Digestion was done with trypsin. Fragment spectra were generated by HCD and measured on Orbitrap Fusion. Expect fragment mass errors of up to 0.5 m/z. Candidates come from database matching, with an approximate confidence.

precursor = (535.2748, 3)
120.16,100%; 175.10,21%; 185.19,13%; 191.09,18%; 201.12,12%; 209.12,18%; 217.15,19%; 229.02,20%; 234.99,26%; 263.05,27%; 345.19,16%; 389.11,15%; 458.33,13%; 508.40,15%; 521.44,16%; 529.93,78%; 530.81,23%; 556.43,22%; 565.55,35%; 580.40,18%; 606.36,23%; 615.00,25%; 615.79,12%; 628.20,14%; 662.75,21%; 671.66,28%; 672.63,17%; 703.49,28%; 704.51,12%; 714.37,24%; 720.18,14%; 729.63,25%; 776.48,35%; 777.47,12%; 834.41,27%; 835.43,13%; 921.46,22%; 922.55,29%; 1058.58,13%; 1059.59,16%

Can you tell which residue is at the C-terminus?
Arginine, written R.

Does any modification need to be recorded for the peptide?
The answer is no.

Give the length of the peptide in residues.
Number of residues: 15.

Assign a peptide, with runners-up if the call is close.
FDIVAHSMGGMLAVR 0.99

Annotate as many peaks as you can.
  120.16 imm F
  529.93 y10²⁺
  565.55 y11²⁺
  703.49 y7
  671.66 y13²⁺
  834.41 y8
  263.05 b2
  615.00 y12²⁺
  921.46 y9
  556.43 y11-H2O²⁺
  175.10 y1
  345.19 y3
  508.40 b10²⁺
  1058.58 y10
  458.33 y4
  835.43 y8 isotope
  704.51 y7 isotope

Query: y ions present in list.
y1, y3, y4, y7, y8, y9, y10, y11, y12 and y13.